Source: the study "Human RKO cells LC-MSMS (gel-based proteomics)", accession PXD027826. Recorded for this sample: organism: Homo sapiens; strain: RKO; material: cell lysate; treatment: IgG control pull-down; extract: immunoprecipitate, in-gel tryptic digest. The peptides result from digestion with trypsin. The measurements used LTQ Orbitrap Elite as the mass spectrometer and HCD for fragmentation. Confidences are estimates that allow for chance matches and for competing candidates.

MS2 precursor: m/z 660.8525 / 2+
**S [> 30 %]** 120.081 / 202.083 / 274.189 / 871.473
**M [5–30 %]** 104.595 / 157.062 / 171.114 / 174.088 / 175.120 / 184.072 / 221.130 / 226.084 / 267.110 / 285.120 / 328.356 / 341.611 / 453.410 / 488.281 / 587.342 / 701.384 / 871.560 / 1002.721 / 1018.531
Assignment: NSTFGLNVVDVR, 0.99
Mods: none
Formula: C57H93N17O19
Precursor error: +5.4 ppm
Explained intensity: 74%
Bonds covered: 8 of 11
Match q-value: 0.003
Order not shown by the fragments: N1-S2, G5-L6, V9-D10
Peak assignments: 120.081 is F immonium, 171.114 is internal GL, 174.088 is a2, 175.120 is y1, 184.072 is b2-H2O, 202.083 is b2, 274.189 is y2, 285.120 is b3-H2O, 488.281 is y4, 587.342 is y5, 701.384 is y6, 871.473 is y8, 1018.531 is y9